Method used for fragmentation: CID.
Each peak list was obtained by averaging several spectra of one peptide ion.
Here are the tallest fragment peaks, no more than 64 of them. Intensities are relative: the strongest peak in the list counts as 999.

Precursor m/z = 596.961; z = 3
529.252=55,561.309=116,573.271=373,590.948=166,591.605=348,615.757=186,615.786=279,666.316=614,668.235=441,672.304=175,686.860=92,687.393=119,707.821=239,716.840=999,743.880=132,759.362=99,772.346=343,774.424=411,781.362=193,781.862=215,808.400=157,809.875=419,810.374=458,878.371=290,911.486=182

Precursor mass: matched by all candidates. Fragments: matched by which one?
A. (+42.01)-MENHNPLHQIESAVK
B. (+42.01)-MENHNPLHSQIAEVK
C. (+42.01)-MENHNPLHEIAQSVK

Selected: B, (+42.01)-MENHNPLHSQIAEVK. b and y ions with a match: 9 for A, 13 for B and 9 for C.

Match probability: 0.99
Ions assigned:
y10++: 561.31
prec-H2O+++: 590.95
b10++: 615.76
b5: 668.24
b11++: 672.30
y12++: 686.86
y6: 687.39
b12++: 707.82
y13++: 743.88
b13++: 772.35
y7: 774.42
y14++: 808.40
b7: 878.37
y8: 911.49